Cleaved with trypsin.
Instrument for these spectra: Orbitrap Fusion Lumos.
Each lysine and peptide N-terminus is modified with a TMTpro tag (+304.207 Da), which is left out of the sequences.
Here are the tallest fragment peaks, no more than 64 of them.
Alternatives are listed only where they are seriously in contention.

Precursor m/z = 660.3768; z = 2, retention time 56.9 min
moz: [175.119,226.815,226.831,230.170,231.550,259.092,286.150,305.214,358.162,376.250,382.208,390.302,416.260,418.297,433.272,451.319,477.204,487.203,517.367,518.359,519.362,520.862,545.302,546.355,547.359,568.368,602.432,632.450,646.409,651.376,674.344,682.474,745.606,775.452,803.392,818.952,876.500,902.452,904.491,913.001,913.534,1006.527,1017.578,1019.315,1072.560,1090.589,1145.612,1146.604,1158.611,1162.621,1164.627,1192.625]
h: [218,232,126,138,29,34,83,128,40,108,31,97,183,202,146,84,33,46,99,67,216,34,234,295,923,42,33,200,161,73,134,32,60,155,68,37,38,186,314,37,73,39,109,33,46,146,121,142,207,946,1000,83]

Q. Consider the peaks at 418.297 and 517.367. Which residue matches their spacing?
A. The match is valine (V): gap 99.070, residue mass 99.068.

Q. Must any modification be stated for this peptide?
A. None.

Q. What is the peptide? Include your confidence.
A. IVEEELQR (0.99)

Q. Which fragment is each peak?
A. y1 at 175.119 | y2-NH3 at 286.150 | whole tag at 305.214 | int(VEE) at 358.162 | a1 at 390.302 | y3 at 416.260 | b1 at 418.297 | int(VEEE) at 487.203 | b2 at 517.367 | y4 at 545.302 | b3 at 646.409 | precursor-H2O²⁺ at 651.376 | y5 at 674.344 | b4 at 775.452 | y6 at 803.392 | a5 at 876.500 | y7 at 902.452 | b5 at 904.491 | b6 at 1017.578

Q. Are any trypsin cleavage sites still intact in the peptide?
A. None present.